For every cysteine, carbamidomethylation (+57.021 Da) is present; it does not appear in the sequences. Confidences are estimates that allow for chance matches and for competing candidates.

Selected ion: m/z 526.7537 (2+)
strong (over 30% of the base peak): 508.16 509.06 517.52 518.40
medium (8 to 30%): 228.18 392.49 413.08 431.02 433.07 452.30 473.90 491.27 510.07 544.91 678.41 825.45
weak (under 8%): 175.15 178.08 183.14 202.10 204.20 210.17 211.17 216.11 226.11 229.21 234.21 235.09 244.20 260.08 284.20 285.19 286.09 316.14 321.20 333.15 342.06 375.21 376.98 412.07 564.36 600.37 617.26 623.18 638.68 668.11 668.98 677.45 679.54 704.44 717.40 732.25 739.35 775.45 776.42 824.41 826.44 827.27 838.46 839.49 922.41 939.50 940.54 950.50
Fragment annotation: 234.21 -> y2, 321.20 -> y3, 564.36 -> y5, 678.41 -> y6, 825.45 -> y7, 413.08 -> y7(2+), 939.50 -> y8, 228.18 -> b2, 375.21 -> b3, 210.17 -> b2-18, 211.17 -> b2-17, 704.44 -> a6, 517.52 -> precursor-18(2+), 679.54 -> y6 13C, 826.44 -> y7 13C, 940.54 -> y8 13C
Peptide matches:
  LNFNQN[Deamidated]SSK - high, 95%
Mods: deamidation on N6
Chemical formula: C44H69N13O17
Precursor mass error: -0.6 ppm
Bond coverage: 6 of 8
Source protein: SWI/SNF complex subunit SWI3 (SWI3, P32591)
Residues: 727-735
Organism: Saccharomyces cerevisiae
Precursor neutral mass: 1051.493 Da
Order taken from the database: Q5-N6, S8-K9

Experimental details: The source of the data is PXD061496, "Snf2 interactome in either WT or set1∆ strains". The material is from Saccharomyces cerevisiae. For digestion, trypsin was used. Spectrometer: Orbitrap Fusion. The fragment scans are low resolution (about ±0.5 m/z).